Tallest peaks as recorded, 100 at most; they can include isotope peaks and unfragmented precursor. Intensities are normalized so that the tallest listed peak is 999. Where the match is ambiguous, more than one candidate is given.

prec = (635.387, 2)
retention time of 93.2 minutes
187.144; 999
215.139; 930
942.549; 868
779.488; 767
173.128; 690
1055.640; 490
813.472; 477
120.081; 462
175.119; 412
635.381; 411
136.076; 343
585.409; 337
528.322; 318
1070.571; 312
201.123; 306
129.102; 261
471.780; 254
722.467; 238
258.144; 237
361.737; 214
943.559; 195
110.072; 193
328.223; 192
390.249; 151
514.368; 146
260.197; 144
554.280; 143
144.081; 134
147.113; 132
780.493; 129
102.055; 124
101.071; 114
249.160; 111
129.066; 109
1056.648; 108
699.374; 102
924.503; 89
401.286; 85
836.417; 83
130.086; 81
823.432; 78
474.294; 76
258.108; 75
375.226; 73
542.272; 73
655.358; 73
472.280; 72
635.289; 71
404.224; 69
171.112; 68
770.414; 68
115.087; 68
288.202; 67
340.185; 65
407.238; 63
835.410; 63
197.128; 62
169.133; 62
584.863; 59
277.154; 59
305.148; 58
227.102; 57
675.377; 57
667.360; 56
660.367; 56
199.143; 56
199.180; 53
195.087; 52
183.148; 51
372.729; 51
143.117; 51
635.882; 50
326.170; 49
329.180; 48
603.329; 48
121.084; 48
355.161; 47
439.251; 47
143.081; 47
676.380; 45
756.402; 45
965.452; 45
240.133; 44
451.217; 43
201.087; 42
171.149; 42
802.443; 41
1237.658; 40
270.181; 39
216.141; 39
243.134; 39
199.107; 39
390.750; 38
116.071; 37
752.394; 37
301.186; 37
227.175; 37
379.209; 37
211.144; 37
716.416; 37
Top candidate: TLLYGHAILLR
Match probability: 0.99
Modified residues: none | Monoisotopic mass: 1268.7605 Da | Explained intensity: 54% | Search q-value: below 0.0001 | Residues the ladder does not order: none
What each peak is: {"175.12": "y1", "288.20": "y2", "401.29": "y3", "514.37": "y4", "585.41": "y5", "722.47": "y6", "361.74": "y6^2+", "779.49": "y7", "390.25": "y7^2+", "942.55": "y8", "471.78": "y8^2+", "1055.64": "y9", "528.32": "y9^2+", "584.86": "y10^2+", "215.14": "b2", "328.22": "b3", "756.40": "b7", "197.13": "b2-H2O", "667.36": "b6-H2O", "187.14": "a2", "195.09": "GH internal", "199.18": "LL-CO internal", "227.18": "LL internal", "249.16": "LY-CO internal", "277.15": "LY internal", "379.21": "GHAI internal", "110.07": "imm. H", "136.08": "imm. Y", "216.14": "b2 13C", "390.75": "y7^2+ 13C", "472.28": "y8^2+ 13C", "780.49": "y7 13C", "943.56": "y8 13C", "1056.65": "y9 13C"}
Another precursor seems to contribute: SLGAEPLEVDLK (2+, m/z 635.85): y1 147.11, b2 201.12, b3 258.14, y2 260.20, b4 329.18, y3 375.23, y4 474.29, y6 716.42, y7 813.47, y10 1070.57

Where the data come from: Origin (species): Mus musculus. Proteolysis: trypsin.